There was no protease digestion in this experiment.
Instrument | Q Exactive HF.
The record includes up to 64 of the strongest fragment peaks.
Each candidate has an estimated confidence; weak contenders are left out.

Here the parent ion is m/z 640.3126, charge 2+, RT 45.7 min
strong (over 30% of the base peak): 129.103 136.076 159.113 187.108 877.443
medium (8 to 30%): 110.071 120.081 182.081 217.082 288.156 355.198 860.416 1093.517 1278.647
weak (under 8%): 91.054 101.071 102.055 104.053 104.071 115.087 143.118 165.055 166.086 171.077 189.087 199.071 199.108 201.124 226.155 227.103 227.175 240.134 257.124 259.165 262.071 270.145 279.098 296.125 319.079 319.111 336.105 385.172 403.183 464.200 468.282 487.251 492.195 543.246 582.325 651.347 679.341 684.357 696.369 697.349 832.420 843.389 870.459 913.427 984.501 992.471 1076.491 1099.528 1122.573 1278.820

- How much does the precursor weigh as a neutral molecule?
  In daltons, 1278.611, from (m/z − 1.00728) × 2.

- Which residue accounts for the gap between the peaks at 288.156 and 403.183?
  Gap: 115.027 | Match: aspartate (D) | Residue mass: 115.027

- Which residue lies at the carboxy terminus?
  Tyrosine [Y].

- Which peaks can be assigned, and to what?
  imm. E = 102.06 | imm. Y = 136.08 | a2 = 159.11 | y1 = 182.08 | b2 = 187.11 | internal TD-CO = 189.09 | internal TD-H2O = 199.07 | internal PE-CO = 199.11 | internal VT = 201.12 | internal TD = 217.08 | internal PE = 227.10 | b3-H2O = 270.15 | y2-NH3 = 279.10 | b3 = 288.16 | y2 = 296.13 | internal PEK = 355.20 | b4-H2O = 385.17 | b4 = 403.18 | internal PEKL = 468.28 | internal PEKLN = 582.33 | y5 = 651.35 | internal PEKLNN = 696.37 | y7-NH3 = 860.42 | b8 = 870.46 | y7 = 877.44 | b9 = 984.50 | y8 = 992.47 | y9-NH3 = 1076.49 | y9 = 1093.52

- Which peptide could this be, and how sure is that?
  SVTDPEKLNNY 0.99